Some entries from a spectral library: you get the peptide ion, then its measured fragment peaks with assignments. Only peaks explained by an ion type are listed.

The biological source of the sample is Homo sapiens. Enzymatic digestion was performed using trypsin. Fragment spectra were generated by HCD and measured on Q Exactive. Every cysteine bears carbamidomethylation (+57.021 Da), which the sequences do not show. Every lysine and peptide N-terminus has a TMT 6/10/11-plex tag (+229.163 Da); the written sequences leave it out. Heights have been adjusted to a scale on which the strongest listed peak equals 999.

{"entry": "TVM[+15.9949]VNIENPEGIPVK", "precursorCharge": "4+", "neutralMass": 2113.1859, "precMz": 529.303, "mass": [102.055, 230.170, 284.124, 286.703, 331.219, 376.277, 402.292, 430.287, 475.346, 572.399, 577.323, 676.393, 726.435, 790.433, 1032.556, 1082.612, 1146.603], "I": [120, 841, 413, 436, 264, 999, 82, 585, 356, 904, 342, 127, 86, 297, 126, 119, 160], "assignment": ["Imm-E", "intact tag", "PEG internal", "y3^2", "b1", "y1", "a2", "b2", "y2", "y3", "b3", "b4", "b5-64", "b5", "b7", "b8-64", "b8"]}
Conf.: high

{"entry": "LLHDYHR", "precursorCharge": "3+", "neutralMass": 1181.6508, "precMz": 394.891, "mass": [110.071, 112.087, 136.076, 156.593, 157.109, 158.093, 175.119, 223.156, 229.611, 230.171, 251.151, 253.094, 273.135, 294.168, 295.152, 297.203, 301.130, 312.178, 315.260, 343.255, 354.717, 364.168, 366.177, 416.157, 428.344, 456.339, 458.215, 475.242, 572.258, 573.243, 590.269, 593.399, 708.425, 727.328], "I": [999, 25, 62, 23, 13, 50, 333, 12, 16, 365, 21, 53, 30, 20, 79, 30, 100, 115, 264, 664, 40, 32, 12, 55, 99, 440, 28, 208, 13, 26, 157, 12, 44, 25], "assignment": ["Imm-H", "Imm-R-17", "Imm-Y", "y2^2", "y1-18", "y1-17", "y1", "LH-28 internal", "y3-17^2", "intact tag", "LH internal", "HD internal", "YH-28 internal", "y2-18", "y2-17", "b3^2", "YH internal", "y2", "a1", "b1", "b4^2", "y5^2", "LHD internal", "HDY internal", "a2", "b2", "y3-17", "y3", "y4-18", "y4-17", "y4", "b3", "b4", "y5"]}
Conf.: high

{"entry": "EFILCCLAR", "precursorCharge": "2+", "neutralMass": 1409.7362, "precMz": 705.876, "mass": [120.081, 133.043, 175.119, 230.170, 359.214, 506.282, 619.366, 732.451, 792.388, 892.480], "I": [203, 422, 999, 992, 628, 373, 887, 555, 339, 465], "assignment": ["Imm-F", "Imm-C(cam)", "y1", "intact tag", "b1", "b2", "b3", "b4", "y6", "b5"]}
Conf.: high